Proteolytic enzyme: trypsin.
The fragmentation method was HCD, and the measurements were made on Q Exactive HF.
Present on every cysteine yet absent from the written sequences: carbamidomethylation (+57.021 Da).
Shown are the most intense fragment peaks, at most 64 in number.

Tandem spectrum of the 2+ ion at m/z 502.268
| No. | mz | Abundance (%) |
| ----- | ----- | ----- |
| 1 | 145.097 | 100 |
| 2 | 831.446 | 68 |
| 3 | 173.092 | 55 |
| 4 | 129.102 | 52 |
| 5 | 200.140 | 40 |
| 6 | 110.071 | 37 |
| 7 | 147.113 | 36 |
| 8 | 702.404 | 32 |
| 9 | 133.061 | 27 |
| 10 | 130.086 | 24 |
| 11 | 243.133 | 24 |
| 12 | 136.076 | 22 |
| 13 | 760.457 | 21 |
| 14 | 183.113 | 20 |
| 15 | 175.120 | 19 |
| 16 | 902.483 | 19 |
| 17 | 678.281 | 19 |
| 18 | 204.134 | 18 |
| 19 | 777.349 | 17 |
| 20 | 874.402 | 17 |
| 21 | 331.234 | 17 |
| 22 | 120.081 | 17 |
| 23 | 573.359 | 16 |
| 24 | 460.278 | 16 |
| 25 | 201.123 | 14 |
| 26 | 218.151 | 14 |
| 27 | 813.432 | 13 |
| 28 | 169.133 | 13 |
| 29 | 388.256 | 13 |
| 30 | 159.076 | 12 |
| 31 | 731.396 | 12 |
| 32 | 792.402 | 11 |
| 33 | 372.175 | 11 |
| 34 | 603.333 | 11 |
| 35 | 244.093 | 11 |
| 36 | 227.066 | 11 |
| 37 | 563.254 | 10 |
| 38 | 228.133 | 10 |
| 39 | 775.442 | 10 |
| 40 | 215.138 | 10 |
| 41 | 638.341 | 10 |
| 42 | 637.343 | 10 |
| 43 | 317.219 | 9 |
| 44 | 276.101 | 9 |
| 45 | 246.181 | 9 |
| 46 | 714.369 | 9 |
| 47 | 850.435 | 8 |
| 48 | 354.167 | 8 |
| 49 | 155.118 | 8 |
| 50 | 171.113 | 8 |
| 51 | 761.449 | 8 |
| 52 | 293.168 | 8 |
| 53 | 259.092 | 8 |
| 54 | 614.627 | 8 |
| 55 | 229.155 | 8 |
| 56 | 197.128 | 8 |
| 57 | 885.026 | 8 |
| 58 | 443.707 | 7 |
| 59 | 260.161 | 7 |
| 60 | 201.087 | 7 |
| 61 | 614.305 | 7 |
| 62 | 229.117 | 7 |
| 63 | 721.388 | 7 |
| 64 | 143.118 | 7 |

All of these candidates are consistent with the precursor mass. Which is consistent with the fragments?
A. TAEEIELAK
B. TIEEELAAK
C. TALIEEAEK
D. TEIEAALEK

Choice A, TAEEIELAK.

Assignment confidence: very strong, 99%
Assigned peaks: 147.11 -> y1 +K, 218.15 -> y2 +A, 331.23 -> y3 +L, 460.28 -> y4 +E, 573.36 -> y5 +I, 702.40 -> y6 +E, 831.45 -> y7 +E, 902.48 -> y8 +A, 173.09 -> b2 +TA, 129.10 -> y1-H2O, 130.09 -> y1-NH3, 200.14 -> y2-H2O, 201.12 -> y2-NH3, 813.43 -> y7-H2O, 145.10 -> a2, 354.17 -> internal-EEI-H2O, 372.18 -> internal-EEI